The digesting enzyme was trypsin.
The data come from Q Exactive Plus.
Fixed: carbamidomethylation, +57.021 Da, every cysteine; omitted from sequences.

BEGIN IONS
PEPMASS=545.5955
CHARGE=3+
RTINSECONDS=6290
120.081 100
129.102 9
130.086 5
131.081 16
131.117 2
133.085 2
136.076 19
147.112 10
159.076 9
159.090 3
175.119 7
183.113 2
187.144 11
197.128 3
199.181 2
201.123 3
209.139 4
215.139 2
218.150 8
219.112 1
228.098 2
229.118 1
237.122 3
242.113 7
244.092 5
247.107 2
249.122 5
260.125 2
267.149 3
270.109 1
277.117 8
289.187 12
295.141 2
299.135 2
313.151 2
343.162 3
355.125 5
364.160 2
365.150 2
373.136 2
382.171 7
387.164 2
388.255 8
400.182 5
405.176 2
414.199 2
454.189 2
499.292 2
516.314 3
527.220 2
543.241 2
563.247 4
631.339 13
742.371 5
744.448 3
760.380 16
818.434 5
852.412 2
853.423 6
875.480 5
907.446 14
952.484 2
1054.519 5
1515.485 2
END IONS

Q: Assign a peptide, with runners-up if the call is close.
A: SASATYFFEDQVAAK
ID confidence: 99%
Competing matches: none

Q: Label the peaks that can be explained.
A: 147.112 is y1, 218.150 is y2, 289.187 is y3, 388.255 is y4, 516.314 is y5, 631.339 is y6, 760.380 is y7, 907.446 is y8, 1054.519 is y9, 159.076 is b2, 129.102 is y1-18, 130.086 is y1-17, 201.123 is y2-17, 499.292 is y5-17, 742.371 is y7-18, 228.098 is b3-18, 299.135 is b4-18, 400.182 is b5-18, 563.247 is b6-18, 131.081 is a2, 242.113 is internal SAT-18, 244.092 is internal DQ, 249.122 is internal FE-28, 260.125 is internal SAT, 267.149 is internal FF-28, 277.117 is internal FE, 295.141 is internal FF, 343.162 is internal DQV, 355.125 is internal EDQ-18, 373.136 is internal EDQ, 414.199 is internal DQVA, 120.081 is immonium F, 136.076 is immonium Y

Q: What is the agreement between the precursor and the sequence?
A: The calculated m/z comes out at 545.5947, for an error of +1.4 ppm.

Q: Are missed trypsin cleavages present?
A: No, none.

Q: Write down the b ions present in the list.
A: b2.

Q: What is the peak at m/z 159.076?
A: Assignment for m/z 159.076: b2, i.e. the first 2 residues (SA), charge 1+.